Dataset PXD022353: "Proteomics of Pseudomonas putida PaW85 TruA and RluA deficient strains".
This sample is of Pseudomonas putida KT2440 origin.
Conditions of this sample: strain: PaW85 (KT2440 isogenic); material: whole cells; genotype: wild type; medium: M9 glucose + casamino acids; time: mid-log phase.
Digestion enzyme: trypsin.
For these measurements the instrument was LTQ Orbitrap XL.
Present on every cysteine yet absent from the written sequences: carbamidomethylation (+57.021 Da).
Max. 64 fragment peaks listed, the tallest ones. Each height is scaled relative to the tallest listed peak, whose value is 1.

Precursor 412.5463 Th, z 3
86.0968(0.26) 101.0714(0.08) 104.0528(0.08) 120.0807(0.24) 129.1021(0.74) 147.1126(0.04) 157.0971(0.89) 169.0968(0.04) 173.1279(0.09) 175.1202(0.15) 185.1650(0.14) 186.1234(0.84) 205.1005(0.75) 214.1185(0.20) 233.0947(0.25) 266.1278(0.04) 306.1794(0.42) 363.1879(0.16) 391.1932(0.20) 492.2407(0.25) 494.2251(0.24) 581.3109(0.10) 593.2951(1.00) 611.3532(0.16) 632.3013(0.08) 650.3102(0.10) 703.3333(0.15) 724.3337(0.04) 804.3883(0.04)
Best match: NVVTTAGTTSER (99%)
Mods: none
Formula: C49H86N16O21
Calculated monoisotopic mass: 1234.6153 Da
Share of listed intensity explained: 26%
Bonds covered: 5 of 11
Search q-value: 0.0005
From protein: Glutamate / aspartate ABC transporter-periplasmic binding protein (gltI, Q88NY2)
Residues: 155-166
Organism: Pseudomonas putida
What each peak is:
175.1202	y(1)
186.1234	a(2)
214.1185	b(2)
391.1932	y(3)
492.2407	y(4)
632.3013	y(6)-H2O
650.3102	y(6)
703.3333	y(7)-H2O
804.3883	y(8)-H2O